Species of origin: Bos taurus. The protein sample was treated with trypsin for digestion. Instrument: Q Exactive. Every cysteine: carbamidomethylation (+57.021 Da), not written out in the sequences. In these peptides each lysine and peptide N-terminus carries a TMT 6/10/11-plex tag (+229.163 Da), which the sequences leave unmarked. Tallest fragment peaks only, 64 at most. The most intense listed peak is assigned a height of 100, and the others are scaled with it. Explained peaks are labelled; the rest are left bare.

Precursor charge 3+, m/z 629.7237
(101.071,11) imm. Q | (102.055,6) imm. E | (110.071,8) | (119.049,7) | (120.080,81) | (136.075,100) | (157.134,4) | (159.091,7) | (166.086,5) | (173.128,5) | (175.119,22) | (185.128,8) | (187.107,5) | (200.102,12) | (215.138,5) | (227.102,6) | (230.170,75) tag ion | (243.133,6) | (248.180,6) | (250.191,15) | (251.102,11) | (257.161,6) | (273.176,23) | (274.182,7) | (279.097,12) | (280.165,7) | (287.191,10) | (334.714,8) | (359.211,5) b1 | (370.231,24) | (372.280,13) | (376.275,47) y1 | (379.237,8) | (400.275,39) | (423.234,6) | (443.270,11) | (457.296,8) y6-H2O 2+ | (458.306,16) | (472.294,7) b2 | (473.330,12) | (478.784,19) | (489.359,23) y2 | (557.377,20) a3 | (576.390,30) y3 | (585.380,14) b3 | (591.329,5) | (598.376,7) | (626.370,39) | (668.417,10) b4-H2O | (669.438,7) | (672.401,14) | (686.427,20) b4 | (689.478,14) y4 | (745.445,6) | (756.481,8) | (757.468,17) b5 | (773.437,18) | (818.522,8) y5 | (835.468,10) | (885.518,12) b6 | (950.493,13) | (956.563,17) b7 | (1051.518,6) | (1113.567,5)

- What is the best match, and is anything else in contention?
  * EILTAQALELSLK (99%)
Looks chimeric with: GIPEFYDYDVALVR (3+, m/z 629.34): 175.119 [y1]; 400.275 [b2]; 458.306 [y4]; 626.370 [b4]; 672.401 [y6]; 773.437 [b5]; 835.468 [y7]; 950.493 [y8]